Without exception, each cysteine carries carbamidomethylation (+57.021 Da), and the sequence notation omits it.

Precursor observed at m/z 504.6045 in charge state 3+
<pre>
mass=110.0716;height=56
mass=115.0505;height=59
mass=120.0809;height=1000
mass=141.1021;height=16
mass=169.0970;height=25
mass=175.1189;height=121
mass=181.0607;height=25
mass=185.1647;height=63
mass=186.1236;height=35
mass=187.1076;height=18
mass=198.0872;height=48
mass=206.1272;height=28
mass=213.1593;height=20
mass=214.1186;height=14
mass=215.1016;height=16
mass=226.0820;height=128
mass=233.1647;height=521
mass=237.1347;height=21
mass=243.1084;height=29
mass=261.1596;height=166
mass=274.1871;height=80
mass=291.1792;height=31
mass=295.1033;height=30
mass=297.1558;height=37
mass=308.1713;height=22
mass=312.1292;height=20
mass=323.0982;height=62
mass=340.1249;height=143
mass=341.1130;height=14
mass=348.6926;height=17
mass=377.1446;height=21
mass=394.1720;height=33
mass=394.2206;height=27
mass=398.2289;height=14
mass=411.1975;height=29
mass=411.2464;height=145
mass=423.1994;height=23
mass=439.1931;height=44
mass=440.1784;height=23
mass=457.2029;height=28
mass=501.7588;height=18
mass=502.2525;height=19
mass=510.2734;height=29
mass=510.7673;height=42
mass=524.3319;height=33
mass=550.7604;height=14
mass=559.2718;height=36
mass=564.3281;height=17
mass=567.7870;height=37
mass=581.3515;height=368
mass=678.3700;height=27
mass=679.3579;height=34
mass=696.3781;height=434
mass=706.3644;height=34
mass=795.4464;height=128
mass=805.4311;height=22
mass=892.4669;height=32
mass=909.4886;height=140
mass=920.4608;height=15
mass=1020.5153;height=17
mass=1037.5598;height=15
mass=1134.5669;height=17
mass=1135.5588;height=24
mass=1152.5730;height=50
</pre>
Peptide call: FLVS[Formyl]QNVDGLHVR
Probability: 90%
Molecular formula: C67H106N20O20
Precursor error: +1.6 ppm
Explained intensity: 81%
Backbone bonds with an ion: 10 of 12
Taxon: Homo sapiens
Precursor neutral mass: 1510.792 Da
Order taken from the database: F1-L2, S4-Q5
Peaks accounted for:
| m/z | ion |
|---|---|
| 120.08 | Imm-F |
| 233.16 | a2 |
| 696.38 | y6 |
| 581.35 | y5 |
| 261.16 | b2 |
| 411.25 | y3 |
| 909.49 | y8 |
| 795.45 | y7 |
| 175.12 | y1 |
| 274.19 | y2 |
| 185.16 | int LV-CO |
| 110.07 | Imm-H |
| 1152.57 | y10 |
| 510.77 | y9-NH3^2+ |
| 567.79 | y10-H2O^2+ |
| 186.12 | int NV-CO |
| 679.36 | y6-NH3 |
| 524.33 | y4 |
| 892.47 | y8-NH3 |
| 291.18 | y5^2+ |
| 243.11 | int QN |
| 510.27 | y9-H2O^2+ |
| 206.13 | y3^2+ |
| 457.20 | int VS[Formyl]QN |
| 394.22 | y3-NH3 |
| 678.37 | y6-H2O |
| 1135.56 | y10-NH3 |
| 423.20 | int DGLH |
| 308.17 | int GLH |
| 237.13 | int HV |
| 213.16 | int LV |
| 187.11 | int VS[Formyl]-CO |
| 1134.57 | y10-H2O |
| 564.33 | y5-NH3 |
| 1020.52 | y9-NH3 |
| 348.69 | y6^2+ |
| 215.10 | int VS[Formyl] |
| 214.12 | int NV |
| 398.23 | y7^2+ |

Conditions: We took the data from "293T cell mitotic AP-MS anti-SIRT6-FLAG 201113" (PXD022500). Organism(s): Homo sapiens. Sample details: strain: HEK293T; material: cells; treatment: paclitaxel (mitotic arrest); time: mitosis; medium: DMEM with 10% fetal bovine serum; extract: anti-FLAG immunoprecipitation, in-gel digest. The digest was prepared with trypsin. Instrument used: Q Exactive HF. Fragmentation used: HCD.